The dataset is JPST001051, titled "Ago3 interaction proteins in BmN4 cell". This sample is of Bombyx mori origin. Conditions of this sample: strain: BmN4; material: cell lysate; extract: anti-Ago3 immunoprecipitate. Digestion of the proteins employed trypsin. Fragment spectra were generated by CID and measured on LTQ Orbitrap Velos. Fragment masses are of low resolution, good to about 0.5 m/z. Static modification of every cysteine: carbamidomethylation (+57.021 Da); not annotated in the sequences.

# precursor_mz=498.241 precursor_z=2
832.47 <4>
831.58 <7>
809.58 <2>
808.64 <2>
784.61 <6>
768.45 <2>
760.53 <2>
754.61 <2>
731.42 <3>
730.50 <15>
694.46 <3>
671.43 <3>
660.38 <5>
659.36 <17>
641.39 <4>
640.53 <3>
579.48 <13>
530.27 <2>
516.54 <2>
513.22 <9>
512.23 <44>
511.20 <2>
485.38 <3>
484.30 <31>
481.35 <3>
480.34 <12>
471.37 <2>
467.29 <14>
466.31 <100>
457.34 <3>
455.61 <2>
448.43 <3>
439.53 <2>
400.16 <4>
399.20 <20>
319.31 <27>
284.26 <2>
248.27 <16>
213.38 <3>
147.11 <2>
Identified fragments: 147.11 y1, 248.27 y2, 319.31 y3, 399.20 b4-H2O, 400.16 b4-H2O isotope, 448.43 y4-H2O, 466.31 y4, 467.29 y4 isotope, 512.23 b5-H2O, 513.22 b5-H2O isotope, 530.27 b5, 579.48 y5, 659.36 b6-H2O, 694.46 y6, 730.50 b7-H2O, 831.58 b8-H2O
Best hit: EGDDIFATK
Reliability: very high
Molecular formula: C43H66N10O17
Monoisotopic mass: 994.4607 Da
Bond coverage: 6 of 8
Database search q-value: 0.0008
Neutral mass: 994.467 Da
Order not shown by the fragments: E1-D3